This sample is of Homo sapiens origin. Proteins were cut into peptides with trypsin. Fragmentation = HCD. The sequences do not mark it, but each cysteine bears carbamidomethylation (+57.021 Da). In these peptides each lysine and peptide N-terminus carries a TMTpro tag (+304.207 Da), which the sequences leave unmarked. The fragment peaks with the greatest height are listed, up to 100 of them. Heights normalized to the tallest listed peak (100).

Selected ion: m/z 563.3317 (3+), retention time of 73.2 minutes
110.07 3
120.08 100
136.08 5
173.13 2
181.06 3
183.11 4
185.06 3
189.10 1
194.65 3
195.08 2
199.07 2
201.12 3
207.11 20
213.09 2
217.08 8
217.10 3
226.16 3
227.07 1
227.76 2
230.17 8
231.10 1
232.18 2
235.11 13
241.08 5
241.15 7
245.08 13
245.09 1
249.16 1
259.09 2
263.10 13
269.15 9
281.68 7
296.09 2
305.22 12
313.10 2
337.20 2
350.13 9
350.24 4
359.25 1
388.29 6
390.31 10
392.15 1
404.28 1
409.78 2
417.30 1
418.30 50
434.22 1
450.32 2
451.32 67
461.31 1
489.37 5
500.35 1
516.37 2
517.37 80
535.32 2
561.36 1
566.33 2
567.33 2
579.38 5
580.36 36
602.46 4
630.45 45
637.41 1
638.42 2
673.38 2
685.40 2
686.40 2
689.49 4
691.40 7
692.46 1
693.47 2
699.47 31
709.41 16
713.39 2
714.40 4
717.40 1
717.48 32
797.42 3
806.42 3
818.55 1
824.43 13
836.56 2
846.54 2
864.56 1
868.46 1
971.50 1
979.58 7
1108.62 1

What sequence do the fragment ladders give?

Charge 3+ and m/z 563.3317 put the neutral mass of the precursor at 1686.973 Da.

The y series goes from the C-terminus, and its starting value is water plus a proton (19.018):
y1 451.32: +432.30 = K(+304.21)
y2 580.36: +129.04 = E
y3 709.41: +129.05 = E
y4 824.43: +115.02 = D
y5 971.50: +147.07 = F
Final y -> MH+: 716.48 = a stretch of undetermined residues

b series, read from the N-terminus, beginning at a proton (1.007):
b1 418.30: +417.29 = L/I with the terminal +304.21
b2 517.37: +99.07 = V
b3 630.45: +113.08 = L/I
b4 717.48: +87.03 = S
b5 864.56: +147.08 = F
b6 979.58: +115.02 = D
b7 1108.62: +129.04 = E
Delta (MH+ - H2O - last b): 561.35 = possibly E + K(+304.21) (order not shown)

The match is LVLSFDEEK (calculated mass 1686.969 Da). These steps cannot tell L from I.

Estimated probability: 99%
Fragment assignments: y1 at 451.32, y1^2 at 226.16, y2 at 580.36, y3 at 709.41, y4 at 824.43, y5 at 971.50, b1 at 418.30, b2 at 517.37, b3 at 630.45, b4 at 717.48, b5 at 864.56, b6 at 979.58, b7 at 1108.62, y2-18^2 at 281.68, y3-18 at 691.40, y4-18 at 806.42, b4-18 at 699.47, b5-18 at 846.54, a1 at 390.31, a2 at 489.37, a3 at 602.46, a4 at 689.49, a5 at 836.56, int LS-28 at 173.13, int LS-18 at 183.11, int LS at 201.12, int SF-28 at 207.11, int DE-28 at 217.08, int SF-18 at 217.10, int DE-18 at 227.07, int EE-28 at 231.10, int SF at 235.11, int EE-18 at 241.08, int DE at 245.08, int EE at 259.09, int FD at 263.10, int SFD at 350.13, int FDE at 392.15, immonium F at 120.08, whole tag at 305.22